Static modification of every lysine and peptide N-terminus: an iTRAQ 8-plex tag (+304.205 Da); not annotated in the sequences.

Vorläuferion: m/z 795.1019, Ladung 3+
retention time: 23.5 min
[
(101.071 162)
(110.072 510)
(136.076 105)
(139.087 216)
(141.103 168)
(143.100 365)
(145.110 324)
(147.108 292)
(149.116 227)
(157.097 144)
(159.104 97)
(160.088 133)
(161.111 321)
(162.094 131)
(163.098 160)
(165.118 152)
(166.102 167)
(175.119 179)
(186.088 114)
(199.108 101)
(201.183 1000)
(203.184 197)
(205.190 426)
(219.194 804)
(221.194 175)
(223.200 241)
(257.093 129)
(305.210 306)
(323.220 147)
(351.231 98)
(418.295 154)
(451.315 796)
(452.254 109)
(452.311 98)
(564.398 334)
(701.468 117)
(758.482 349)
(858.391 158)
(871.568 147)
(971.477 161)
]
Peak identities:
451.315: y1
564.398: y2
701.468: y3
351.231: y3²⁺
758.482: y4
871.568: y5
452.254: b1
858.391: b5
971.477: b6
101.071: immonium Q
110.072: immonium H
136.076: immonium Y
305.210: cleaved tag
Match: M[Oxidation]EYGGLGQEVQIGHIK
Reliability: 99%
Formula: C91[13C]14H171N27[15N]2O31S
Calculated mass: 2382.2827 Da
Explained intensity: 33%
Bonds covered: 8 of 15
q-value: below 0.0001
Organism: Acanthochromis polyacanthus

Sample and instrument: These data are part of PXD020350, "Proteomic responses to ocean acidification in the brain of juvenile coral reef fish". The sample material stems from Acanthochromis polyacanthus. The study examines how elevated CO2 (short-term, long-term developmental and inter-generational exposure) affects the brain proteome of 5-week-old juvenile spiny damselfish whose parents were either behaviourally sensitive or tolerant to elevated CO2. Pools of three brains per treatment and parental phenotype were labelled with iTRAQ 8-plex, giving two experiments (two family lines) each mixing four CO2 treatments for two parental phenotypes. Conditions of this sample: material: whole brain; time: juvenile, 5 weeks old; extract: protein, tryptic peptides, SCX fractionated; mixed channels: control and elevated CO2 (short-term, long-term, inter-generational) for sensitive and tolerant parental phenotypes. Peptides were produced with trypsin as the protease. The peptides were measured on Q Exactive HF.